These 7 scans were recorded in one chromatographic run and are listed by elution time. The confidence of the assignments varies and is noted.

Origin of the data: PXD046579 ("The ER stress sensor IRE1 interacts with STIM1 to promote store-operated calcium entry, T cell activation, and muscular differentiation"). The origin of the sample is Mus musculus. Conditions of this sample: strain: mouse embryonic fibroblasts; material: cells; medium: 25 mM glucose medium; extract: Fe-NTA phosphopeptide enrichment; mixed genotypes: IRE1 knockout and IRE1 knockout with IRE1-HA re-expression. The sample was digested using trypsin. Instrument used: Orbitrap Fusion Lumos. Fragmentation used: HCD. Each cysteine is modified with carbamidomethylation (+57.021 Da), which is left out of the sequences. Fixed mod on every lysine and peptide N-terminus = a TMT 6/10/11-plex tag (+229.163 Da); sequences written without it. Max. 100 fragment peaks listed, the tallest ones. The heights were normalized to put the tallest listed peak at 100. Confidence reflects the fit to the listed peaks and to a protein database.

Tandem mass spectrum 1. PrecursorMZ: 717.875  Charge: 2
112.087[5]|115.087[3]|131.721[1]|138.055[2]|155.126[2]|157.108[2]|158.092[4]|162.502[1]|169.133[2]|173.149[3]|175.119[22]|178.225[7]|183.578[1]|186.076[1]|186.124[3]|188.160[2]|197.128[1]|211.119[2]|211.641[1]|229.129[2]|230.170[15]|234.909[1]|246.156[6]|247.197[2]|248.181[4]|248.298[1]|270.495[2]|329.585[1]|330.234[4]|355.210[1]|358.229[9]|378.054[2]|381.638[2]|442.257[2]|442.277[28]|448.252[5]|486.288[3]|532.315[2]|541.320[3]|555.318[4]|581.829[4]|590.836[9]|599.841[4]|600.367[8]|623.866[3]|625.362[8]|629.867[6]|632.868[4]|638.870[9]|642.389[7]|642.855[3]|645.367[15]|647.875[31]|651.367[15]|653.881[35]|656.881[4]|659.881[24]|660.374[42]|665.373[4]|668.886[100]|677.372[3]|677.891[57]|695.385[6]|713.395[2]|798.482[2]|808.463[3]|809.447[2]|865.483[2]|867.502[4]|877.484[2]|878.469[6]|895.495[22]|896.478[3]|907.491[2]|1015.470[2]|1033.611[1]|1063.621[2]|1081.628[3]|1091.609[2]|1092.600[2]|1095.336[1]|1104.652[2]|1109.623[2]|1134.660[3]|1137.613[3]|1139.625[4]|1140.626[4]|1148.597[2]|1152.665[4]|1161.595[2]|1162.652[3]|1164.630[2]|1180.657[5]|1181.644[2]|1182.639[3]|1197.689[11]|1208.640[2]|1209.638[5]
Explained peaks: 175.119 [y1 +R], 246.156 [y2 +A], 442.277 [y4 +PV], 358.229 [b1 +Q], 486.288 [b2 +Q], 642.389 [b3 +R], 157.108 [y1-18], 158.092 [y1-17], 229.129 [y2-17], 695.385 [y7-98], 625.362 [b3-17], 808.463 [b5-18], 809.447 [b5-17], 895.495 [b6-98], 448.252 [b6-98^2], 1091.609 [b8-98], 1162.652 [b9-98], 581.829 [b9-98^2], 330.234 [a1], 668.886 [parent-98^2], 112.087 [Imm-R-17], 230.170 [tag ion]
Assignment: QQRPSS[+79.9663]PVAR - very likely, 95%
Mods: phosphorylation on S6
Source protein: E3 ubiquitin-protein ligase RNF6 (Rnf6, Q9DBU5)
Residues: 178-187
Taxon: Mus musculus
Stretches of unproven order: P4-S6, P7-V8

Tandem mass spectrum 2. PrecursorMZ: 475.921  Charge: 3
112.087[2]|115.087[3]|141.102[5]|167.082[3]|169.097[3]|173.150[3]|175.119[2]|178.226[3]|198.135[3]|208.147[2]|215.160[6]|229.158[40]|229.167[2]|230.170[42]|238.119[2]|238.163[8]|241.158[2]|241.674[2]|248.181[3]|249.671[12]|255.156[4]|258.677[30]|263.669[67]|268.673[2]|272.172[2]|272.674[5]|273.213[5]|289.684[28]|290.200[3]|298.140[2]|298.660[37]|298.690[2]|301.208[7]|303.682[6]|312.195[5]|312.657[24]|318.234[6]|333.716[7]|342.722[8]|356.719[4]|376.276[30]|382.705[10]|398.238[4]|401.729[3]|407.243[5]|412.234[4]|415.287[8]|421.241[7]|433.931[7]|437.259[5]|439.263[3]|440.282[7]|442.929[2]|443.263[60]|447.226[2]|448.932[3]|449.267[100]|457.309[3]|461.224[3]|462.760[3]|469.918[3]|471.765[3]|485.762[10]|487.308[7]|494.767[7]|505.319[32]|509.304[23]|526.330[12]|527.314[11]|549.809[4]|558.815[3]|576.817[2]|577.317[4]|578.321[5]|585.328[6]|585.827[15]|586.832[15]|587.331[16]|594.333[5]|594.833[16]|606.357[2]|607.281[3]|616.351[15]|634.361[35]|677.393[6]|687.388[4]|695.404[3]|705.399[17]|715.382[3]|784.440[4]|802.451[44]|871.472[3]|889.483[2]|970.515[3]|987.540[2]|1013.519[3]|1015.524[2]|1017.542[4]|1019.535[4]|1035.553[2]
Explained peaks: 376.276 [y1 +K], 505.319 [y2 +E], 634.361 [y3 +E], 705.399 [y4 +A], 802.451 [y5 +P], 401.729 [y5^2], 301.208 [b1 +A], 457.309 [b2 +R], 229.158 [b2^2], 312.657 [b3^2 +S[+79.9663]], 461.224 [b6^2 +PAE], 487.308 [y2-18], 616.351 [y3-18], 687.388 [y4-18], 784.440 [y5-18], 871.472 [y6-98], 440.282 [b2-17], 526.330 [b3-98], 607.281 [b3-17], 263.669 [b3-98^2], 312.195 [b4-98^2], 412.234 [b6-98^2], 273.213 [a1], 443.263 [parent-98^3], 469.918 [parent-18^3], 141.102 [int PA-28], 169.097 [int PA], 298.140 [int PAE], 112.087 [Imm-R-17], 230.170 [tag ion]
Assignment: ARS[+79.9663]PAEEK - near certain, 99%
Mods: phosphorylation on S3
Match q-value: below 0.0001
Stretches of unproven order: none

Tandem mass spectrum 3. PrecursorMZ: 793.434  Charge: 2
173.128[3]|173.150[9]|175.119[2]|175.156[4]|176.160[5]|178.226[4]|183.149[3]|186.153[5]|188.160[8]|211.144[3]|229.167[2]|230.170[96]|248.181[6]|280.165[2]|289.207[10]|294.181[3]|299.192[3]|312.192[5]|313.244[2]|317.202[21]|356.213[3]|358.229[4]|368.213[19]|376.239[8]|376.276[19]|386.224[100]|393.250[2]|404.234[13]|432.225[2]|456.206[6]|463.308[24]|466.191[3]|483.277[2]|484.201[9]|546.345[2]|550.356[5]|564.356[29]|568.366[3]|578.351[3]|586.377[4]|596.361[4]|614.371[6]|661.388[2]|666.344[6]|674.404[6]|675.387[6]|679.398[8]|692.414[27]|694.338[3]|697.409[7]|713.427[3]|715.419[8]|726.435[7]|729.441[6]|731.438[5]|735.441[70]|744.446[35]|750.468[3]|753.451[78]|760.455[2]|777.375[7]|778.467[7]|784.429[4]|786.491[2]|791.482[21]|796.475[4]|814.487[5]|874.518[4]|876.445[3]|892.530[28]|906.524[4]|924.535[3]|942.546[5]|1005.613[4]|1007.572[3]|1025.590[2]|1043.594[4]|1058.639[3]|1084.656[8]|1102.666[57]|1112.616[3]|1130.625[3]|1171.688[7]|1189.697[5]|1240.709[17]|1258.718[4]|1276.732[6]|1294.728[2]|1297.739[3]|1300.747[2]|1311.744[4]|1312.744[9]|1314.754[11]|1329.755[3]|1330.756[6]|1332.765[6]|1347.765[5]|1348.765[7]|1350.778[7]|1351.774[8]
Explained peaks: 376.276 [y1 +K], 463.308 [y2 +S], 564.356 [y3 +T], 692.414 [y4 +Q], 791.482 [y5 +V], 892.530 [y6 +T], 1005.613 [y7 +I], 1102.666 [y8 +P], 317.202 [b1 +S], 484.201 [b2 +S[+79.9663]], 694.338 [b4 +PI], 546.345 [y3-18], 674.404 [y4-18], 675.387 [y4-17], 874.518 [y6-18], 1084.656 [y8-18], 1171.688 [y9-98], 386.224 [b2-98], 466.191 [b2-18], 483.277 [b3-98], 596.361 [b4-98], 697.409 [b5-98], 777.375 [b5-18], 796.475 [b6-98], 876.445 [b6-18], 924.535 [b7-98], 1025.590 [b8-98], 1112.616 [b9-98], 289.207 [a1], 456.206 [a2], 666.344 [a4], 744.446 [parent-98^2], 784.429 [parent-18^2], 183.149 [int PI-28], 211.144 [int PI], 294.181 [int PIT-18], 312.192 [int PIT], 230.170 [tag ion]
Assignment: SS[+79.9663]PITVQTSK - near certain, 98%
Mods: phosphorylation on S2
Source protein: Integrator complex subunit 12 (Ints12, Q9D168)
Residues: 126-135
Taxon: Mus musculus
Stretches of unproven order: none

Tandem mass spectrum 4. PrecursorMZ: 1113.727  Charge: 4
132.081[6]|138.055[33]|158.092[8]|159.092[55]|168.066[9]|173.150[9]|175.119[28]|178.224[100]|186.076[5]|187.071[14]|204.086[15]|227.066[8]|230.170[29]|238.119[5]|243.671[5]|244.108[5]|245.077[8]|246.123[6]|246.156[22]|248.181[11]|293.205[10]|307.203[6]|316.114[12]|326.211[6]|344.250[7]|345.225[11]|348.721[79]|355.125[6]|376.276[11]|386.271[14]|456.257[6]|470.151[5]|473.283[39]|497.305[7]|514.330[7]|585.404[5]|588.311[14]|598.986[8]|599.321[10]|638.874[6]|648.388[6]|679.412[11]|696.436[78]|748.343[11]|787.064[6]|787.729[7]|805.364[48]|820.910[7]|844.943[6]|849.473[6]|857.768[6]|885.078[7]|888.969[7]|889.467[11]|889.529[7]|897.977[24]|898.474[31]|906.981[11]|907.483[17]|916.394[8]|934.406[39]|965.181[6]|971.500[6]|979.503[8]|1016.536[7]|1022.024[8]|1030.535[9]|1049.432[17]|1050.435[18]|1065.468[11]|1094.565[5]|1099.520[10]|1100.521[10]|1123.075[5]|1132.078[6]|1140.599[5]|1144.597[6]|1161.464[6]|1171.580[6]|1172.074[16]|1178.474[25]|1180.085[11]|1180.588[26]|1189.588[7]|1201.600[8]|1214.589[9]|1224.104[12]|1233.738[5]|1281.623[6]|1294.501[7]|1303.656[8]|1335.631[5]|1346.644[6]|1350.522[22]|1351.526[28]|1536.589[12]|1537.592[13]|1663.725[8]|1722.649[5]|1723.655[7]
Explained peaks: 175.119 [y1 +R], 246.156 [y2 +A], 345.225 [y3 +V], 473.283 [y4 +Q], 588.311 [y5 +D], 748.343 [y6 +C], 805.364 [y7 +G], 934.406 [y8 +E], 1049.432 [y9 +D], 1178.474 [y10 +E], 1350.522 [y12 +GD], 1536.589 [y14 +GE], 1722.649 [y16 +GE], 386.271 [b1 +R], 514.330 [b2 +Q], 307.203 [b3^2 +V], 158.092 [y1-17], 456.257 [y4-17], 916.394 [y8-18], 497.305 [b2-17], 696.436 [b4-98], 348.721 [b4-98^2], 897.977 [b15-98^2], 979.503 [b16-98^2], 1180.085 [b20-98^2], 585.404 [a3], 187.071 [int GE], 227.066 [int DE-18], 244.108 [int WG], 245.077 [int DE], 316.114 [int EGE], 159.092 [Imm-W], 230.170 [tag ion], 898.474 [b15-98^2+i], 1050.435 [y9+i], 1180.588 [b20-98^2+i], 1351.526 [y12+i], 1537.592 [y14+i], 1723.655 [y16+i]
Assignment: RQVT[+79.9663]PGPATRPGYSDYTQGDSWGEGEGDEDEGCDQVAR - near certain, 98%
Mods: phosphorylation on T4
Source protein: ADP-ribosylation factor-like protein 6-interacting protein 6 (Arl6ip6, Q8BH07)
Residues: 16-53
Taxon: Mus musculus
Stretches of unproven order: T4-W22, G23-E24, G25-E26, G27-D28

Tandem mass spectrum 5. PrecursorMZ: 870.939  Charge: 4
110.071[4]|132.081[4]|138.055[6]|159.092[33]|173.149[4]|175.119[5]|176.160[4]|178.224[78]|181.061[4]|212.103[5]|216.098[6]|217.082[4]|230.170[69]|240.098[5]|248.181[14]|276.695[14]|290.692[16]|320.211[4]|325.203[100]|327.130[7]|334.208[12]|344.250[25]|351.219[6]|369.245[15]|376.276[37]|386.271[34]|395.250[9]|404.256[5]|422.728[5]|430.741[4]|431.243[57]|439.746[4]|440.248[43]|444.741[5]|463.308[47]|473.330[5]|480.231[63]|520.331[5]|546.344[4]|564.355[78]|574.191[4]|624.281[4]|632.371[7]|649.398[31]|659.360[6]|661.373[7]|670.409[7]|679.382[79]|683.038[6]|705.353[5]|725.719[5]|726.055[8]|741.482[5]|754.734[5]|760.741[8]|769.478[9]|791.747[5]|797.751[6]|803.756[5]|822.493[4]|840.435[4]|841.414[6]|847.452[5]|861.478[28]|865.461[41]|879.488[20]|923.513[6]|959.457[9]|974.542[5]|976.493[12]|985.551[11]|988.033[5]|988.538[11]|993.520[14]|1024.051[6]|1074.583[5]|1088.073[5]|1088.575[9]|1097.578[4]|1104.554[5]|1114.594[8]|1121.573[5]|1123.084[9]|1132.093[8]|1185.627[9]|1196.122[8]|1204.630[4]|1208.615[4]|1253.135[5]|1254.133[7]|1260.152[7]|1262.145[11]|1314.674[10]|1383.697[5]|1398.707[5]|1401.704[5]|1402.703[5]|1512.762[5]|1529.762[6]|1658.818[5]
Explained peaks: 376.276 [y1 +K], 463.308 [y2 +S], 564.355 [y3 +T], 679.382 [y4 +D], 865.461 [y5 +W], 993.520 [y6 +Q], 1121.573 [y7 +Q], 1208.615 [y8 +S], 386.271 [b1 +R], 290.692 [b3^2 +PP], 959.457 [b6 +S[+79.9663]PD], 480.231 [b6^2], 546.344 [y3-18], 661.373 [y4-18], 847.452 [y5-18], 976.493 [y6-17], 1104.554 [y7-17], 1253.135 [y18-17^2], 649.398 [b4-98], 325.203 [b4-98^2], 861.478 [b6-98], 431.243 [b6-98^2], 923.513 [b13-98^2], 988.033 [b14-98^2], 1088.073 [b16-98^2], 212.103 [int PN], 216.098 [int NT], 217.082 [int SE], 327.130 [int DPN], 574.191 [int PPS[+79.9663]PD], 670.409 [int PNTK], 769.478 [int PNTKV], 159.092 [Imm-W], 230.170 [tag ion], 988.538 [b14-98^2+i], 1088.575 [b16-98^2+i]
Assignment: RPPS[+79.9663]PDPNTKVSEEAESQQWDTSK - near certain, 98%
Mods: phosphorylation on S4
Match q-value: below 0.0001
Source protein: Spectrin beta chain, non-erythrocytic 1 (Sptbn1, Q62261)
Residues: 2099-2122
Taxon: Mus musculus
Stretches of unproven order: S4-D6, P7-E16

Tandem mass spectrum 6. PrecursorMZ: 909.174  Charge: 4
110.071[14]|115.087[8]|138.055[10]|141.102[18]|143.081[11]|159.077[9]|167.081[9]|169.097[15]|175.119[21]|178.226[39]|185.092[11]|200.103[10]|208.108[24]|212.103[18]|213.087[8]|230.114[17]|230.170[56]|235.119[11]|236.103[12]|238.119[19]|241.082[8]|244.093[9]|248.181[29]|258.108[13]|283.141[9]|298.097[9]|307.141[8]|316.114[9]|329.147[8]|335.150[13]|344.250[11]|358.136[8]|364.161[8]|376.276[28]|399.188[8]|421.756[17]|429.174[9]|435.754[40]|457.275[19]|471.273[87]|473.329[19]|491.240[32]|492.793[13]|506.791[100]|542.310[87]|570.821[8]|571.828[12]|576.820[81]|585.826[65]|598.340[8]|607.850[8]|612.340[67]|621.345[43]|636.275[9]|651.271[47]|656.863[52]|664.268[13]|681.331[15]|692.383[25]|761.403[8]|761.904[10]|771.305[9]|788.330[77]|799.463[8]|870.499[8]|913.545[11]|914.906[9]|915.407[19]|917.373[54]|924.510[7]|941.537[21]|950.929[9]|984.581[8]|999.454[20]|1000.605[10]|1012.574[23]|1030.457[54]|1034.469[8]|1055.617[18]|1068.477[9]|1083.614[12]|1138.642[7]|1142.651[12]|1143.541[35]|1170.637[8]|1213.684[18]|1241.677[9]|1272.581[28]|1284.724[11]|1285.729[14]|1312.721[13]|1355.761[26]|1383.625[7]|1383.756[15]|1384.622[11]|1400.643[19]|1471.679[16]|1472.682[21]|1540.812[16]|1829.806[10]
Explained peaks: 175.119 [y1 +R], 335.150 [y2 +C], 491.240 [y4 +GV], 651.271 [y5 +C], 788.330 [y6 +H], 917.373 [y7 +E], 1030.457 [y8 +L], 1143.541 [y9 +L], 1272.581 [y10 +E], 1400.643 [y11 +Q], 1471.679 [y12 +A], 914.906 [y17^2], 799.463 [b6], 870.499 [b7 +A], 435.754 [b7^2], 941.537 [b8 +A], 471.273 [b8^2], 1012.574 [b9 +A], 506.791 [b9^2], 1083.614 [b10 +A], 542.310 [b10^2], 1170.637 [b11 +S], 585.826 [b11^2], 1241.677 [b12 +A], 621.345 [b12^2], 1312.721 [b13 +A], 656.863 [b13^2], 1383.756 [b14 +A], 692.383 [b14^2], 771.305 [y6-17], 1383.625 [y11-17], 924.510 [b8-17], 576.820 [b11-18^2], 612.340 [b12-18^2], 913.545 [a8], 984.581 [a9], 1055.617 [a10], 1142.651 [a11], 1213.684 [a12], 1284.724 [a13], 1355.761 [a14], 115.087 [int AA-28], 141.102 [int PA-28], 143.081 [int AA], 159.077 [int AS], 169.097 [int PA], 200.103 [int AQ], 212.103 [int AAS-18], 230.114 [int AAS], 244.093 [int GGE], 258.108 [int QE], 283.141 [int PAGG], 298.097 [int HC], 329.147 [int EAQ], 110.071 [Imm-H], 230.170 [tag ion], 915.407 [y17^2+i], 1285.729 [a13+i], 1384.622 [y11-17+i], 1472.682 [y12+i]
Assignment: RPAASSAAAASAAASS[+79.9663]PAGGGGEAQELLEHCGVCR - likely, 80% / RPAASSAAAASAAAS[+79.9663]SPAGGGGEAQELLEHCGVCR - long shot, 20%
These differ only in where the modification sits.
Source protein: Transcription intermediary factor 1-beta (Trim28, Q62318)
Residues: 36-70
Taxon: Mus musculus

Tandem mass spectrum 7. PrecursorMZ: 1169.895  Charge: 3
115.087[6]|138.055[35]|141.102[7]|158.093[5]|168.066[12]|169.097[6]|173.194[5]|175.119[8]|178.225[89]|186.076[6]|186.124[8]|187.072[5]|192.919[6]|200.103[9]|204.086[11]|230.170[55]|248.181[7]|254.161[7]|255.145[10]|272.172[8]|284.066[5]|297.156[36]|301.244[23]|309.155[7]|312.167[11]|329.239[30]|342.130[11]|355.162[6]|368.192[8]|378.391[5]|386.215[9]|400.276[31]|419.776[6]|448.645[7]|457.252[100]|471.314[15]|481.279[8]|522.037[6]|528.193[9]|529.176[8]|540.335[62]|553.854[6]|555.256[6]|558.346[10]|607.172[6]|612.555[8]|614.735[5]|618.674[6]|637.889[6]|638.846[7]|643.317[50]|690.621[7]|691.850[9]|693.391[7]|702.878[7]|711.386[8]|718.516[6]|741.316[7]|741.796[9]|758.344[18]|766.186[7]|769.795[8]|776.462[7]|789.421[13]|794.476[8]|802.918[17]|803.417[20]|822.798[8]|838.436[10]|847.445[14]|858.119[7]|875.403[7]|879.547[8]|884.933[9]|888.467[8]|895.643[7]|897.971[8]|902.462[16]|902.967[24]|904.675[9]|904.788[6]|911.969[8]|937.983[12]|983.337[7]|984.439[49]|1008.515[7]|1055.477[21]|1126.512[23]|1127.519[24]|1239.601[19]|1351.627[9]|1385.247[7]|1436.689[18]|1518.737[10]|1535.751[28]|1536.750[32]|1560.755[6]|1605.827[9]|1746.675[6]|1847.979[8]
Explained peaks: 175.119 [y1 +R], 272.172 [y2 +P], 386.215 [y4 +GG], 457.252 [y5 +A], 643.317 [y7 +AD], 758.344 [y8 +D], 984.439 [y10 +PE], 1055.477 [y11 +A], 1126.512 [y12 +A], 1239.601 [y13 +L], 1535.751 [y16 +PAQ], 329.239 [b1 +V], 400.276 [b2 +A], 471.314 [b3 +A], 158.093 [y1-17], 254.161 [y2-18], 255.145 [y2-17], 312.167 [y3-17], 555.256 [y6-17], 741.316 [y8-17], 540.335 [b4-98], 638.846 [b11-98^2], 702.878 [b12-98^2], 802.918 [b14-98^2], 838.436 [b15-98^2], 902.462 [b16-98^2], 937.983 [b17-98^2], 301.244 [a1], 141.102 [int AP-28], 169.097 [int AP], 187.072 [int DA], 200.103 [int QA], 297.156 [int QAP], 342.130 [int PED], 355.162 [int PGAE], 368.192 [int AQAP], 481.279 [int PAQLA], 528.193 [int PEDAD], 230.170 [tag ion], 803.417 [b14-98^2+i], 902.967 [b16-98^2+i], 1127.519 [y12+i], 1536.750 [y16+i]
Assignment: VAAS[+79.9663]PRPGAEEQAEAQAPAQLAAPEDADAGGPR - near certain, 99%
Mods: phosphorylation on S4
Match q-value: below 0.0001
Source protein: General transcription factor 3C polypeptide 1 (Gtf3c1, Q8K284)
Residues: 1887-1919
Taxon: Mus musculus
Stretches of unproven order: S4-A17, P18-Q20, P24-E25, A27-D28